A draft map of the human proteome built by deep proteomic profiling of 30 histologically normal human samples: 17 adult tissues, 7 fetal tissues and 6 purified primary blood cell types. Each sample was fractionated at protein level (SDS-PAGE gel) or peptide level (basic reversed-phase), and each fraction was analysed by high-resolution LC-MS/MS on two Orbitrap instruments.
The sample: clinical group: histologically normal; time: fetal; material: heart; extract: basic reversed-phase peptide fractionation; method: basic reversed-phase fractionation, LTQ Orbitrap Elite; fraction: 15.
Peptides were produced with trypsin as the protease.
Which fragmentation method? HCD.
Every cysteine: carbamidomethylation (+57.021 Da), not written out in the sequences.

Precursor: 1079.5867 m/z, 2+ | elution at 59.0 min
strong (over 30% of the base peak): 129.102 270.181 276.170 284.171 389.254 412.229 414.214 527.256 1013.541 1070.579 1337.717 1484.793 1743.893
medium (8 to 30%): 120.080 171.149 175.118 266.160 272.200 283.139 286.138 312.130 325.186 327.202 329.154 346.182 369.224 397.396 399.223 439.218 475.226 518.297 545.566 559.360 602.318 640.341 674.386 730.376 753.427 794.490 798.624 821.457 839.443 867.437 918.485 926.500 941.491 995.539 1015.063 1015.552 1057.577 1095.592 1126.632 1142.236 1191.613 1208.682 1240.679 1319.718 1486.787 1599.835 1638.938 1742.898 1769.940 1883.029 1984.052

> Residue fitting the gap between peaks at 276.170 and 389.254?
With a residue mass of 113.084, leucine or isoleucine (L/I) matches the gap of 113.084.

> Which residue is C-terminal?
It is lysine (K).

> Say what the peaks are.
284.17 = y2 +HK | 412.23 = y4 +GA | 527.26 = y5 +D | 640.34 = y6 +I | 753.43 = y7 +L | 1013.54 = y9 +PY | 1126.63 = y10 +L | 1240.68 = y11 +N | 1337.72 = y12 +P | 1484.79 = y13 +F | 1599.84 = y14 +D | 1769.94 = y16 +GL | 1883.03 = y17 +L | 276.17 = b2 +FK | 389.25 = b3 +L | 559.36 = b5 +GL | 674.39 = b6 +D | 821.46 = b7 +F | 129.10 = y1-18 | 266.16 = y2-18 | 995.54 = y9-18 | 1319.72 = y12-18 | 1070.58 = p-18(2+) | 286.14 = GLD internal | 325.19 = PNL internal | 399.22 = LGLD internal | 602.32 = PYLID internal | 120.08 = imm(F)

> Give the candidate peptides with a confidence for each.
{"FKLGLDFPNLPYLIDGAHK": 0.99}

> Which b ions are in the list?
b2, b3, b5, b6 and b7.

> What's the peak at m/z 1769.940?
m/z 1769.940 is y16: the last 16 residues (GLDFPNLPYLIDGAHK), charge 1+.